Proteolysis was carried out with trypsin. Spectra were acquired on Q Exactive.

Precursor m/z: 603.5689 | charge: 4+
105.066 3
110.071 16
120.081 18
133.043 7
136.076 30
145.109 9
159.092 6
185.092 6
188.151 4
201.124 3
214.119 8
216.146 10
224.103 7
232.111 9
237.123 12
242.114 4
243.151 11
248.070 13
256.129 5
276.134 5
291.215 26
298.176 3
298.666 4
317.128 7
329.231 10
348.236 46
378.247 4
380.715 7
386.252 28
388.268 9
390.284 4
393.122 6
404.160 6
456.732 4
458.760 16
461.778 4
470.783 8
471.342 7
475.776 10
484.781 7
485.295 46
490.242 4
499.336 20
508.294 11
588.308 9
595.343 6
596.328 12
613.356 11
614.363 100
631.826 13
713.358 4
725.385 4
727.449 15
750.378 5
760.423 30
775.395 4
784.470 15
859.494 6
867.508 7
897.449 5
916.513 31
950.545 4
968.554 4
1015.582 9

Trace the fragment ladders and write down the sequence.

The neutral mass calculated from the precursor m/z 603.5689 and charge 4+ is 2410.246 Da.

For the y series, read from the C-terminus and start from water plus a proton (19.018):
y1 291.215: +272.197 = K(+144.10)
y2 348.236: +57.021 = G
y3 485.295: +137.059 = H
y4 613.356: +128.061 = Q
y5 760.423: +147.067 = F
y6 859.494: +99.071 = V
y7 916.513: +57.019 = G
y8 1015.582: +99.069 = V
Spacing between the final y ion and MH+: 1395.67 = residues not identified by this step

Reading from the N-terminal end, the b series starts at a proton (1.007):
b1 216.146: +215.139 = A with the terminal +144.10
b2 329.231: +113.085 = L/I
b3 386.252: +57.021 = G
b4 499.336: +113.084 = L/I
b5 614.363: +115.027 = D
b6 727.449: +113.086 = L/I
b7 784.470: +57.021 = G

Given the precursor mass, the b ion at 784.470 and the y ion at 1015.582 break bonds that are 612.21 apart: residues not identified by this step

Result: [iTRAQ4plex]-ALGLDLG(612.21 Da)VGVFQHGK[iTRAQ4plex], incomplete where a mass is shown. I and L are not distinguished.

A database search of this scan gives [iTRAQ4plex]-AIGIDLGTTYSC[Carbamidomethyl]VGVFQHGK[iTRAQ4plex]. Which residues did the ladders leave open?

TTYSC[Carbamidomethyl] accounts for the 612.21 gap (calc. 612.221).
Its calculated mass is 2410.256 Da, and the precursor gives 2410.246.

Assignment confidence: high, 99%
Fragment matches:
110.07 → immonium H
120.08 → immonium F
133.04 → immonium C(cam)
136.08 → immonium Y
145.11 → intact tag
188.15 → a1
216.15 → b1
243.15 → y3++
248.07 → int(SC[Carbamidomethyl])
276.13 → int(FQ)
291.22 → y1
298.67 → y4-NH3++
317.13 → int(C[Carbamidomethyl]VG)
329.23 → b2
348.24 → y2
380.72 → y5++
386.25 → b3
404.16 → int(SC[Carbamidomethyl]VG)
458.76 → y7++
471.34 → a4
485.30 → y3
499.34 → b4
508.29 → y8++
588.31 → y9++
595.34 → y4-H2O
596.33 → y4-NH3
613.36 → y4
614.36 → b5
631.83 → y10++
713.36 → y11++
727.45 → b6
760.42 → y5
784.47 → b7
859.49 → y6
867.51 → b8-H2O
916.51 → y7
968.55 → b9-H2O
1015.58 → y8